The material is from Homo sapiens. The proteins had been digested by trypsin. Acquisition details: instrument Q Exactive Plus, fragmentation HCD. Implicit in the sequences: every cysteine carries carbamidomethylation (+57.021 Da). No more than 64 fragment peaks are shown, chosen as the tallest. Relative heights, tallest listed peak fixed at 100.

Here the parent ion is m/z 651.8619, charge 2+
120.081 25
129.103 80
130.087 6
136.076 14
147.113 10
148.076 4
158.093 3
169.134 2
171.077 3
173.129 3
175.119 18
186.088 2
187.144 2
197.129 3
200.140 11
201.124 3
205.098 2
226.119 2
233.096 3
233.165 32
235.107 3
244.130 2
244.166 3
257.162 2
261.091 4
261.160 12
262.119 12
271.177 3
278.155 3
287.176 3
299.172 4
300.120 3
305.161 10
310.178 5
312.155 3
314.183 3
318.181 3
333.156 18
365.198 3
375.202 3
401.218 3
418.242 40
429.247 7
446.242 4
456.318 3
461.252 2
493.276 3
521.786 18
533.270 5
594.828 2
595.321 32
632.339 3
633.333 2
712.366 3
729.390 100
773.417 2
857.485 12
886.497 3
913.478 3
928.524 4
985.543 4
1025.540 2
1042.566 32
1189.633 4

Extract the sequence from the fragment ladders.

Precursor (2+) at m/z 651.8619: neutral mass 1301.709 Da.

Reading from the C-terminal end, the y series starts at water plus a proton (19.018):
y1 175.119: +156.101 = R
y ion 418.242: +243.123 = perhaps D + K, or R + S (order unknown)
y ion 533.270: +115.028 = D
y ion 632.339: +99.069 = V
y ion 729.390: +97.051 = P
y ion 857.485: +128.095 = K
y ion 928.524: +71.039 = A
y ion 985.543: +57.019 = G
y ion 1042.566: +57.023 = G
y ion 1189.633: +147.067 = F
Mass difference, last y ion to MH+: 113.08 = L/I

b ladder as read from the N-terminus, with a proton (1.007) as the base:
b2 261.160: +260.153 = perhaps F + L/I (order unknown)
b3 318.181: +57.021 = G
b4 375.202: +57.021 = G
b5 446.242: +71.040 = A

Partial sequence: LFGGAKPVD[243.123 Da]R. L = Leu or Ile.

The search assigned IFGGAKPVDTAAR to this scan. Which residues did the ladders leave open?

Gap 243.123 -> TAA (243.122)
The whole peptide comes to 1301.709 Da, against 1301.709 measured.

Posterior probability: 99%
Marked peaks: {"y7": 729.390, "y4": 418.242, "a2": 233.165, "y11": 1042.566, "y12^2+": 595.321, "imm(F)": 120.081, "y1": 175.119, "y11^2+": 521.786, "internal FGGA": 333.156, "b2": 261.160, "y8": 857.485, "internal FGG": 262.119, "internal AK": 200.140, "y8^2+": 429.247, "y5": 533.270, "y9": 928.524, "y10": 985.543, "b5": 446.242, "y12": 1189.633, "y6": 632.339, "internal GGAK": 314.183, "b4": 375.202, "y7^2+": 365.198, "y1-17": 158.093, "y10^2+": 493.276, "y7-17": 712.366, "y4-17": 401.218, "internal PVD": 312.155, "internal PV": 197.129, "b3": 318.181, "internal GGA": 186.088, "internal FG": 205.098, "internal GAK": 257.162, "y11-17": 1025.540, "internal TAA": 244.130, "internal PV-28": 169.134, "internal TAA-18": 226.119}